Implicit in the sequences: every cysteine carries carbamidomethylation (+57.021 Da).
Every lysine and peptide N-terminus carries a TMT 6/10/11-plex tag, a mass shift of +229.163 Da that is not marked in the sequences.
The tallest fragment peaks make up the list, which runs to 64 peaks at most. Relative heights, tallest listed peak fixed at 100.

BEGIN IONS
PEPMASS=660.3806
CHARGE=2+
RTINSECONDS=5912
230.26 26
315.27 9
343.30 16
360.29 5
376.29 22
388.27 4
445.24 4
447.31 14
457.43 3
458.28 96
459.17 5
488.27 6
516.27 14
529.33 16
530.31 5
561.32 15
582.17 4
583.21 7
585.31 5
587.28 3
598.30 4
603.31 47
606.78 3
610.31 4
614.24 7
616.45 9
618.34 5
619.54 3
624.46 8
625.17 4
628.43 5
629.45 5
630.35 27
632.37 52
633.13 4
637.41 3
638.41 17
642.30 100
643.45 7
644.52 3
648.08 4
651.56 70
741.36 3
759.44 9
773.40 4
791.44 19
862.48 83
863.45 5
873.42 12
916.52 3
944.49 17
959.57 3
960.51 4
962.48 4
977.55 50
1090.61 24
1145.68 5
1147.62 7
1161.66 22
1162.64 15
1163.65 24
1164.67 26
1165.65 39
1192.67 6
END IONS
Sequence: IDAETNAK, 0.99
Molecular formula: C51[13C]8H100N12[15N]2O19; Calculated mass: 1318.7498 Da; Mass error: -2.4 ppm; Cleavages seen: 6 of 7; From protein: Triokinase/FMN cyclase (Tkfc, Q4KLZ6); Observed mass: 1318.747 Da; Termini: one end was not made by the enzyme
Assigned peaks:
a(1)	315.27
b(1)	343.30
y(1)	376.29
y(2)	447.31
b(2)	458.28
b(2) 13C	459.17
b(3)	529.33
b(3) 13C	530.31
y(3)	561.32
a(4)	630.35
precursor-H2O++	651.56
b(5)-H2O	741.36
b(5)	759.44
y(5)-H2O	773.40
y(5)	791.44
y(6)	862.48
y(6) 13C	863.45
b(6)	873.42
a(7)	916.52
b(7)	944.49
y(7)-H2O	959.57
y(7)-NH3	960.51
y(7)	977.55

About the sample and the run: The biological material was derived from Rattus norvegicus. Sample conditions: strain: Han Wistar (RjHan:WI); time: 12 weeks on diet; diet: CDAA and CSAA animals mixed in one TMT plex. Digestion of the proteins employed trypsin. Mass spectrometer: Orbitrap Fusion Lumos. Fragmentation method: CID. Fragment masses are of low resolution, good to about 0.5 m/z.